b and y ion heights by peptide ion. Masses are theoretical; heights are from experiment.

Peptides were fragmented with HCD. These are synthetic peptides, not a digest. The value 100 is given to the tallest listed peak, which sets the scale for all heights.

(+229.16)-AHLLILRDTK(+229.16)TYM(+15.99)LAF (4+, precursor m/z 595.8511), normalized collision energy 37
pk 166.09 51 "y1"
pk 219.64 6 "b2^2"
pk 237.12 16 "y2"
pk 276.18 12 "b3^2"
pk 301.21 7 "b1"
pk 332.72 7 "b4^2"
pk 389.26 3 "b5^2"
pk 438.27 35 "b2"
pk 523.86 2 "b7^2"
pk 540.68 6 "b10^3"
pk 551.35 13 "b3"
pk 574.37 34 "b11^3"
pk 581.37 9 "b8^2"
pk 628.72 73 "b12^3"
pk 664.43 4 "b4"
pk 677.73 100 "b13^3"
pk 715.43 25 "b14^3"
pk 739.11 10 "b15^3"
pk 942.58 2 "b12^2"

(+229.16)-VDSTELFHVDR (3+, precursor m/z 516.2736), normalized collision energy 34
pk 175.12 47 "y1"
pk 263.64 100 "y4^2"
pk 290.15 16 "y2"
pk 329.24 7 "b1"
pk 337.17 35 "y5^2"
pk 389.21 55 "y3"
pk 393.72 13 "y6^2"
pk 444.27 16 "b2"
pk 458.24 2 "y7^2"
pk 526.27 68 "y4"
pk 531.30 12 "b3"
pk 552.28 1 "y9^2"
pk 579.80 3 "b8^2"
pk 632.35 18 "b4"
pk 673.34 38 "y5"
pk 686.85 3 "b10^2"
pk 761.39 56 "b5"
pk 786.43 11 "y6"
pk 874.47 24 "b6"
pk 915.47 3 "y7"
pk 1021.54 10 "b7"
pk 1218.57 1 "y10"

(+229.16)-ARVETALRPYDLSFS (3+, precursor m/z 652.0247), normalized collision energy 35
pk 106.05 21 "y1"
pk 229.16 9 "b2^2"
pk 253.12 69 "y2"
pk 301.21 3 "b1"
pk 340.15 1 "y3"
pk 343.21 24 "b4^2"
pk 393.74 3 "b5^2"
pk 429.26 6 "b6^2"
pk 457.31 1 "b2"
pk 485.80 4 "b7^2"
pk 563.85 16 "b8^2"
pk 693.91 3 "b10^2"
pk 751.42 81 "b11^2"
pk 807.96 16 "b12^2"
pk 851.48 100 "b13^2"
pk 925.01 7 "b14^2"
pk 1269.65 3 "y11"

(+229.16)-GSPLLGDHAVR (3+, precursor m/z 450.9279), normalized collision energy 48
pk 175.12 22 "y1"
pk 241.65 4 "y4^2"
pk 274.19 5 "y2"
pk 287.19 15 "b1"
pk 345.22 14 "y3"
pk 374.22 100 "b2"
pk 471.28 3 "b3"
pk 482.28 21 "y4"
pk 584.36 11 "b4"
pk 597.31 1 "y5"
pk 654.33 5 "y6"
pk 767.42 2 "y7"

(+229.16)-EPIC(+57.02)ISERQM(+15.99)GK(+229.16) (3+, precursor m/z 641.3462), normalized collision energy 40
pk 359.21 100 "b1"
pk 376.28 28 "y1"
pk 432.75 4 "y5^2"
pk 433.30 42 "y2"
pk 456.27 18 "b2"
pk 569.35 40 "b3"
pk 580.33 2 "y3"
pk 597.33 2 "y8^2"
pk 607.82 16 "b8^2"
pk 671.85 7 "b9^2"
pk 708.39 8 "y4"
pk 729.38 39 "b4"
pk 782.41 8 "y11^2"
pk 842.46 29 "b5"
pk 929.50 11 "b6"
pk 1058.54 11 "b7"
pk 1342.70 19 "b9"
pk 1546.76 11 "b11"